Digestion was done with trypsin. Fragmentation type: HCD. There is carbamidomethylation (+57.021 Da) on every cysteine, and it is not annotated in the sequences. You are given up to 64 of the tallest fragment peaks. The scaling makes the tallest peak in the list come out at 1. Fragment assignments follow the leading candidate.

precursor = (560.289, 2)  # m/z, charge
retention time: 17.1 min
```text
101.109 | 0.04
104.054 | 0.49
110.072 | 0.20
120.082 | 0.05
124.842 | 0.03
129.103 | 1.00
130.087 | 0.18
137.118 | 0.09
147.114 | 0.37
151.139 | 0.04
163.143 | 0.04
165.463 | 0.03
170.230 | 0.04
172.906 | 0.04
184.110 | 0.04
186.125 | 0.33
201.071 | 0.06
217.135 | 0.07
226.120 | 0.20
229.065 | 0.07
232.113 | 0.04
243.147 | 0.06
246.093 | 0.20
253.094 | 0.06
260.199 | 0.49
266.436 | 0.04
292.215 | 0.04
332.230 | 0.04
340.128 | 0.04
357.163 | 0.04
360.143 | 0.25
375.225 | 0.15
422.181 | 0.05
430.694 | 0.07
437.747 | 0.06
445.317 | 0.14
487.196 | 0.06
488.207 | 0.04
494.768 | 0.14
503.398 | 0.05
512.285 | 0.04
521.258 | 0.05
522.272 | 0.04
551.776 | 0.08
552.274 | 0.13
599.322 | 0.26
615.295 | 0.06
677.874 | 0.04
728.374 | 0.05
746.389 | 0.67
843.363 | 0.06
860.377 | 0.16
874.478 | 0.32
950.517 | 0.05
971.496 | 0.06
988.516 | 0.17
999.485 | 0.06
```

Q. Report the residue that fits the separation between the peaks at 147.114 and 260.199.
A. The residue mass of leucine or isoleucine (L/I) is 113.084, which matches the gap of 113.085.

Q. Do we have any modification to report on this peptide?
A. No, nothing to report.

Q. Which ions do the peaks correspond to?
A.
101.109,imm K
104.054,imm M
110.072,imm H
120.082,imm F
129.103,y1-H2O
130.087,y1-NH3
147.114,y1
229.065,b2-NH3
243.147,int NK
246.093,b2
253.094,int HD
260.199,y2
340.128,int SHD
357.163,b3-NH3
375.225,y3
422.181,b7-NH3(2+)
430.694,b7(2+)
437.747,y7(2+)
487.196,int FSHD
494.768,y8(2+)
512.285,y4
521.258,b4
551.776,p-NH3(2+)
599.322,y5
728.374,y6-H2O
746.389,y6
843.363,b7-NH3
860.377,b7
874.478,y7
971.496,y8-NH3
988.516,y8

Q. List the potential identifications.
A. MNKFSHDLK (prob. 99%)

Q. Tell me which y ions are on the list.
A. y1, y2, y3, y4, y5, y6, y7 and y8.

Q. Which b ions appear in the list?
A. b2, b4 and b7.

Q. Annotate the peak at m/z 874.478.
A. The peak at m/z 874.478 is assigned to y7, which represents the last 7 residues (KFSHDLK), charge 1+.

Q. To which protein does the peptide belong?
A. DNA replication licensing factor MCM2 (MCM2, P49736), residues 888 to 896.